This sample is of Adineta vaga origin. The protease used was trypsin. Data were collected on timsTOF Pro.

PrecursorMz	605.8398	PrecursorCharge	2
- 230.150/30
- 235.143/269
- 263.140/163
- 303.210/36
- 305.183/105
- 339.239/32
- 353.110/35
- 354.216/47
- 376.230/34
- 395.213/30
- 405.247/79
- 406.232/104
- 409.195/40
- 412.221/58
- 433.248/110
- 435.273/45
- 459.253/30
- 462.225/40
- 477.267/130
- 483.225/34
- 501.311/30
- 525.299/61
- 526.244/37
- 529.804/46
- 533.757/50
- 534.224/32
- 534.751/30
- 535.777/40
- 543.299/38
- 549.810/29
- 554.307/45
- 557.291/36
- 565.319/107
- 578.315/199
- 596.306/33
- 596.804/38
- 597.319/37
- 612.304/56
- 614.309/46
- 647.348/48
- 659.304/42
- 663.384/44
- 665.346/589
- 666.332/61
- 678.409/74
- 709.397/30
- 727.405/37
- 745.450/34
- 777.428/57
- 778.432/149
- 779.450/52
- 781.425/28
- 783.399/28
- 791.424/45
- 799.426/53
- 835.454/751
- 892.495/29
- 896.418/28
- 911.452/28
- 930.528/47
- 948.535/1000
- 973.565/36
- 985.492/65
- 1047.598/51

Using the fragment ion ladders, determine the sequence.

The 2+ precursor ion, m/z 605.8398, has neutral mass 1209.665 Da.

From the C-terminus, the y series, with water plus one proton (19.018) as its origin:
y ion 305.183: +286.165 = an open gap
y ion 406.232: +101.049 = T
y ion 477.267: +71.035 = A
y ion 578.315: +101.048 = T
y ion 665.346: +87.031 = S
y ion 778.432: +113.086 = L/I
y ion 835.454: +57.022 = G
y ion 948.535: +113.081 = L/I
y ion 1047.598: +99.063 = V
From the last y ion to the intact peptide (MH+): 163.07 = Y

For the b series, read from the N-terminus and start from a proton (1.007):
b2 263.140: +262.133 = a gap consistent with V + Y
b3 376.230: +113.090 = L/I
b4 433.248: +57.018 = G

Combined: YVLGLSTAT{286.165}. These steps give only the mass of each gap. L = Leu or Ile.

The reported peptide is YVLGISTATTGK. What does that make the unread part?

286.165: TGK, 286.164 by calculation
Whole peptide: calculated 1209.661 Da, measured 1209.665.

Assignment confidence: very strong
Fragment annotation: 305.183: y3 +TGK, 406.232: y4 +T, 477.267: y5 +A, 578.315: y6 +T, 665.346: y7 +S, 778.432: y8 +I, 835.454: y9 +G, 948.535: y10 +L, 1047.598: y11 +V, 263.140: b2 +YV, 376.230: b3 +L, 433.248: b4 +G, 459.253: y5-H2O, 930.528: y10-H2O, 235.143: a2, 405.247: a4, 597.319: p-NH3++